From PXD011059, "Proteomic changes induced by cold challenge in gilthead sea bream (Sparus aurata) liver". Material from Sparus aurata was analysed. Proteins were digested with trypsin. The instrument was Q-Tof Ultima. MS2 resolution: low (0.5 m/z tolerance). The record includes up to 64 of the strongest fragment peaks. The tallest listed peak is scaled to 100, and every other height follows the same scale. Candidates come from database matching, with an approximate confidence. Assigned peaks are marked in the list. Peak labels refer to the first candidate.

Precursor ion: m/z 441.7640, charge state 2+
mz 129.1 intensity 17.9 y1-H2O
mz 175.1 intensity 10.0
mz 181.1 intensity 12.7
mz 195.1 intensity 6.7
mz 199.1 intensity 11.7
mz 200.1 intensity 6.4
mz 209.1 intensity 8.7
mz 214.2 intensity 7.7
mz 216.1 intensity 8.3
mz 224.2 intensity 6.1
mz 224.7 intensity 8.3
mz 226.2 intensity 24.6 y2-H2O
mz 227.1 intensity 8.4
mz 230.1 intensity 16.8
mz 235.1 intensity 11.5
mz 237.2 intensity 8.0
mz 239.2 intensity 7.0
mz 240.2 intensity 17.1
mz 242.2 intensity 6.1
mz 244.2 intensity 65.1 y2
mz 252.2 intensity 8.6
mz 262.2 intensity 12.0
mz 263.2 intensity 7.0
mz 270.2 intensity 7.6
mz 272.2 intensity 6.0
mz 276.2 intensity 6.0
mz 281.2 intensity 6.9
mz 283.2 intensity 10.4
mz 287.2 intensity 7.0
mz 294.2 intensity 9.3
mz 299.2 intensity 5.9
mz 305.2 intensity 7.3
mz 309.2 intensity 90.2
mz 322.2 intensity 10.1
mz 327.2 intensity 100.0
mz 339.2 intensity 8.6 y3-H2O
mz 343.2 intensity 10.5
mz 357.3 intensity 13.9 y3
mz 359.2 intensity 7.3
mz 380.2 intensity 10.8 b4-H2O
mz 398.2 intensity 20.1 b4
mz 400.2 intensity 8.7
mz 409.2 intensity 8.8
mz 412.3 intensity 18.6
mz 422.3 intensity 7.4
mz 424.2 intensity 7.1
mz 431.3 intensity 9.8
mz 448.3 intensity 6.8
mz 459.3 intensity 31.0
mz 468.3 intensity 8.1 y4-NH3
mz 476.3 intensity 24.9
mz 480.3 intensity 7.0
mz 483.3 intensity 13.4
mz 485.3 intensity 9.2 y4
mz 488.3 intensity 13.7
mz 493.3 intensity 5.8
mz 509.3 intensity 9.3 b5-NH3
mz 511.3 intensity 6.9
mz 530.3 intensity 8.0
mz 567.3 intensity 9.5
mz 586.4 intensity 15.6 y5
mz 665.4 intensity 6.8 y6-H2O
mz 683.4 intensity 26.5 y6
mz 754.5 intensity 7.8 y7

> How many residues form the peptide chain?
8 residues.

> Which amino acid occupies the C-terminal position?
Lysine, K.

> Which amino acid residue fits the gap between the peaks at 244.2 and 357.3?
Measured gap 113.1 versus residue mass 113.1: a match to leucine or isoleucine (L/I).

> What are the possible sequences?
KAPTQLPK, probability 99%

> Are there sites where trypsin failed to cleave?
Cleavage did not occur after K1; the total is 1.

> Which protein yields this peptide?
phosphoenolpyruvate carboxykinase (GTP) (LOC115570473, A0A671VR66), residues 504 to 511.

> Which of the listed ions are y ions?
y2, y3, y4, y5, y6 and y7.